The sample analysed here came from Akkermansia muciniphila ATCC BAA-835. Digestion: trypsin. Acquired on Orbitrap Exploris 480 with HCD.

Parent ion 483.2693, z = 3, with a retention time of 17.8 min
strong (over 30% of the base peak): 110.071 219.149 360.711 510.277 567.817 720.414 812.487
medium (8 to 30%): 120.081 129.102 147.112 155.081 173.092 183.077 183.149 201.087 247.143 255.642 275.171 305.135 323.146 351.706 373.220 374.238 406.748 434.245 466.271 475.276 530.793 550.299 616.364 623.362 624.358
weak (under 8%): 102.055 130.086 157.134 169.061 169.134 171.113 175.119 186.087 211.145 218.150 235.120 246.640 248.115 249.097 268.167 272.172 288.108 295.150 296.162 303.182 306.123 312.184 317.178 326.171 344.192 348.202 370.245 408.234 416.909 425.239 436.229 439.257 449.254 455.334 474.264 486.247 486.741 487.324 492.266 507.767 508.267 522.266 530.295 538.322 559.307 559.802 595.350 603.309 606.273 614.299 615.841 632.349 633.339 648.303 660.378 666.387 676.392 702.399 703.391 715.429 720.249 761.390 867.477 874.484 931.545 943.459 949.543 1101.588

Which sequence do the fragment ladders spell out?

Neutral mass 1446.786 Da (precursor m/z 483.2693, 3+).

From the C-terminus, the y series, with water plus one proton (19.018) as its origin:
y1 147.112: +128.094 = K
y2 218.150: +71.038 = A
y3 275.171: +57.021 = G
y4 374.238: +99.067 = V
y5 487.324: +113.086 = L/I
y6 616.364: +129.040 = E
y7 715.429: +99.065 = V
y8 812.487: +97.058 = P
y9 949.543: +137.056 = H
Interval from the last y ion to the full peptide (MH+): 498.25 = a gap, not read here

So far the sequence reads [498.25]HPVELVGAK, with masses in place of the unread parts. L is written for L/I.

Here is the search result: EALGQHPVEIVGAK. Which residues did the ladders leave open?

498.25 = EALGQ (calculated 498.244)
Calculated mass 1446.783 Da; observed 1446.786 Da.

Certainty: very strong, 99%
Annotated peaks:
812.487  y(8)
567.817  y(11)^2+
110.071  imm. H
475.276  y(9)^2+
323.146  int GQH
624.358  y(12)^2+
173.092  a(2)
275.171  y(3)
466.271  y(9)-H2O^2+
129.102  y(1)-H2O
374.238  y(4)
616.364  y(6)
406.748  y(8)^2+
183.077  b(2)-H2O
147.112  y(1)
201.087  b(2)
530.793  y(10)-NH3^2+
949.543  y(9)
487.324  y(5)
559.307  y(11)-NH3^2+
102.055  a(1)
436.229  int LGQH
130.086  y(1)-NH3
296.162  b(3)-H2O
715.429  y(7)
439.257  int PVEI
538.322  int PVEIV
530.295  y(10)-H2O^2+
326.171  int PVE
943.459  b(9)-H2O
218.150  y(2)
615.841  y(12)-NH3^2+
931.545  y(9)-H2O
Likely co-fragmented peptide: VFPLHTPR [z=2] - y(1) 175.119, b(2) 247.143, y(2) 272.172, y(3) 373.220, y(4) 510.277, y(5) 623.362, y(6) 720.414, y(7) 867.477